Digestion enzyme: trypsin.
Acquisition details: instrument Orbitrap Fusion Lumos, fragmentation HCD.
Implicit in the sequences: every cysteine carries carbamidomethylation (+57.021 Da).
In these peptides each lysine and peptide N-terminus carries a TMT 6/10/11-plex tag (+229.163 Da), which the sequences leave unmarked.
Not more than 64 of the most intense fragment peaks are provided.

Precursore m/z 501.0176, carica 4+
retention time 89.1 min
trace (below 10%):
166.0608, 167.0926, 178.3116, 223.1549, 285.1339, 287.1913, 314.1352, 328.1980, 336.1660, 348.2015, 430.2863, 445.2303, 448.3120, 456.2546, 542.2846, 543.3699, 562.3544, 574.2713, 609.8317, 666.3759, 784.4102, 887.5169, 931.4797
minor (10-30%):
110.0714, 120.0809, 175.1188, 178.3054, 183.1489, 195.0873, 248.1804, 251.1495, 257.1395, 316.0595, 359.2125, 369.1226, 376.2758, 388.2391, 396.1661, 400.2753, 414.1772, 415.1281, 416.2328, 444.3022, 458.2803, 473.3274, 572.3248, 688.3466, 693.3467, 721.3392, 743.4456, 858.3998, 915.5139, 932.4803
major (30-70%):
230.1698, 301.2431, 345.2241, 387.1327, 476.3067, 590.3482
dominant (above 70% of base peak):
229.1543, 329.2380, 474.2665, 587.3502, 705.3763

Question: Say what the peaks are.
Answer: 229.1543 y2 +PL, 329.2380 b1 +V, 476.3067 b2 +F, 590.3482 b3 +N, 705.3763 b4 +D, 915.5139 b6 +PI, 348.2015 y3-18, 931.4797 y8-18, 688.3466 b4-17, 301.2431 a1, 448.3120 a2, 562.3544 a3, 887.5169 a6, 396.1661 internal EFH-18, 414.1772 internal EFH, 445.2303 internal IHGH, 542.2846 internal PIHGH, 110.0714 imm. H, 120.0809 imm. F, 230.1698 cleaved tag, 932.4803 y8-18+i

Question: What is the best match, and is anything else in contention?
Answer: VFNDPIHGHIEFHPL, 0.99

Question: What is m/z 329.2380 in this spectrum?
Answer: At m/z 329.2380 the ion is b1, which denotes the first residue (V), charge 1+.

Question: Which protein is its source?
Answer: Deoxynucleoside triphosphate triphosphohydrolase SAMHD1 (Samhd1, Q60710), residues 149 to 163.

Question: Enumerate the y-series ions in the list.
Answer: y2.

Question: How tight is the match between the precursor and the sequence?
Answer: The m/z should be 501.0191 in theory, so the error is -2.9 ppm.